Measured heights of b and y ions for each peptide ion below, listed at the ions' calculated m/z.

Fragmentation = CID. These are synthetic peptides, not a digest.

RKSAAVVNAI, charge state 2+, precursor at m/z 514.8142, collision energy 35
203.139 8 y2
285.203 11 b2
307.193 2 b6++
317.182 11 y3
356.727 9 b7++
372.235 1 b3
413.748 30 b8++
416.250 10 y4
436.764 2 y9++
443.272 7 b4
449.267 100 b9++
586.356 3 y6
613.378 45 b6
712.446 69 b7
826.489 14 b8
897.526 5 b9

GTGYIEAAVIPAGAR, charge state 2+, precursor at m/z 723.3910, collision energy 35
379.161 3 b4
471.267 100 y5
492.245 7 b5
584.352 65 y6
621.288 7 b6
644.356 1 y13++
683.420 41 y7
692.325 13 b7
754.457 29 y8
763.362 14 b8
825.494 20 y9
862.430 36 b9
954.537 29 y10
975.515 56 b10
1067.621 11 y11
1072.567 1 b11
1143.604 2 b12
1271.663 2 b14

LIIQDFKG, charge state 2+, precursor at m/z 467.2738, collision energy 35
204.134 2 y2
227.175 35 b2
340.259 7 b3
351.203 13 y3
354.190 15 y6++
410.732 2 y7++
429.758 12 b7++
583.345 9 b5
594.288 17 y5
707.372 100 y6
730.413 6 b6
820.456 2 y7

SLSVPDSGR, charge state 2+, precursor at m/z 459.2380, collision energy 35
201.123 17 b2
266.130 3 y5++
288.155 5 b3
319.172 1 y3
359.180 5 y7++
387.224 21 b4
531.252 100 y5
630.321 7 y6
717.353 52 y7

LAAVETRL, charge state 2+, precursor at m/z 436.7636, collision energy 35
132.102 9 y1
185.128 44 b2
256.166 27 b3
288.203 4 y2
309.184 3 y5++
344.703 20 y6++
355.234 36 b4
371.216 46 b7++
380.222 47 y7++
389.251 20 y3
484.277 11 b5
518.293 76 y4
585.324 5 b6
617.362 38 y5
688.399 100 y6
741.425 24 b7
759.436 13 y7

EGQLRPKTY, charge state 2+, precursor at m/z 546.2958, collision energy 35
182.081 11 y1
283.129 32 y2
292.661 1 b5++
315.130 5 b3
405.235 4 b7++
411.224 2 y3
428.214 3 b4
453.264 9 y7++
455.759 100 b8++
481.775 39 y8++
508.277 38 y4
584.315 39 b5
664.378 22 y5
681.368 3 b6
777.462 15 y6
809.463 56 b7
910.510 5 b8

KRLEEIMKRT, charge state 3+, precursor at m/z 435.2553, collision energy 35
264.169 2 b4++
268.155 28 y4++
276.167 9 y2
285.203 6 b2
324.697 83 y5++
328.690 9 b5++
385.232 28 b6++
389.218 52 y6++
398.287 6 b3
404.262 96 y3
450.752 2 b7++
510.281 26 y8++
514.800 4 b8++
527.330 33 b4
535.302 100 y4
588.332 13 y9++
592.850 6 b9++
648.386 13 y5
656.373 44 b5
769.457 9 b6
777.429 4 y6
900.497 4 b7